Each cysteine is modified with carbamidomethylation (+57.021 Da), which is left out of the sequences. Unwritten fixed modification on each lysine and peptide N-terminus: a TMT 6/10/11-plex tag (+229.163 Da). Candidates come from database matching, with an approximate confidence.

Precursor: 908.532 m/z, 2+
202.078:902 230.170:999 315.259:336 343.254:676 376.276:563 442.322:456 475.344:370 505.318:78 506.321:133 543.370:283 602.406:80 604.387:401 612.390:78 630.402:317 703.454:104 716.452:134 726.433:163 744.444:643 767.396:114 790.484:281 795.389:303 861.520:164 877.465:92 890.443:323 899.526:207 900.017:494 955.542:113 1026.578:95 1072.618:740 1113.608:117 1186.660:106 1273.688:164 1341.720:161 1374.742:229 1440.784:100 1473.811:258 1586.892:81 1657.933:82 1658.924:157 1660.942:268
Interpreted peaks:
tag ion: 230.170
a1: 315.259
b1: 343.254
y1: 376.276
b2: 442.322
y2: 475.344
b3: 543.370
a4: 602.406
y3: 604.387
b4-H2O: 612.390
b4: 630.402
y4: 703.454
a5: 716.452
b5-H2O: 726.433
b5: 744.444
y5: 790.484
y6: 861.520
prec-H2O^2+: 899.526
prec-NH3^2+: 900.017
b7: 955.542
b8: 1026.578
y8: 1072.618
b9: 1113.608
y9: 1186.660
y10: 1273.688
b11: 1341.720
y11: 1374.742
b12: 1440.784
y12: 1473.811
Suggested sequence: IVTSNPNASVEVK (0.99)
Explained intensity: 78% | Cleavages seen: 11 of 12 | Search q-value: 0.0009 | Precursor neutral mass: 1815.049 Da | Specificity: one end was not made by the enzyme | Stretches of unproven order: P6-N7

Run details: Taxonomy: Chryseobacterium sp. P567. Digestion enzyme: trypsin. Instrument: Orbitrap Exploris 480, HCD.